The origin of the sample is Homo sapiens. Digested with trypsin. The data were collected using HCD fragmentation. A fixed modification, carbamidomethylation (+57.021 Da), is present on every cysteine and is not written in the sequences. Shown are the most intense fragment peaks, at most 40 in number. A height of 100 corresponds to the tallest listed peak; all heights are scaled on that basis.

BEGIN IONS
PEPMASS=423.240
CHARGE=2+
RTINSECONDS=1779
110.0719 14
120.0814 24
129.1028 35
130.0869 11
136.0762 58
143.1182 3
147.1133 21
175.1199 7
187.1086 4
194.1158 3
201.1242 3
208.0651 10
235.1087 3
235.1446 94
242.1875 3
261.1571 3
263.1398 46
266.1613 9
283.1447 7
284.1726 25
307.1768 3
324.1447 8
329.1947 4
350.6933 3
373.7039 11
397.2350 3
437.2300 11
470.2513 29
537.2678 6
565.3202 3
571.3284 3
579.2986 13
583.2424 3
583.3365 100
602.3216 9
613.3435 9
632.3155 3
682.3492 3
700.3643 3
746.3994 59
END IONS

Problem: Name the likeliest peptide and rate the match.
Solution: VYIWHK (prob. 99%)

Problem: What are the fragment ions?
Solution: 583.34 (y4+), 235.14 (a2+), 746.40 (y5+), 136.08 (imm Y), 263.14 (b2+), 129.10 (y1-H2O+), 470.25 (y3+), 284.17 (y2+), 147.11 (y1+), 110.07 (imm H), 373.70 (y5++), 437.23 (int(IWH)), 130.09 (y1-NH3+), 266.16 (y2-H2O+), 324.14 (int(WH))

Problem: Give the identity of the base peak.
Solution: Ion: y4+. m/z: 583.3365. Corresponds to the last 4 residues (IWHK), charge 1+.

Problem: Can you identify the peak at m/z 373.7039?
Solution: Ion y5++ is the peak at m/z 373.7039: the last 5 residues (YIWHK), charge 2+.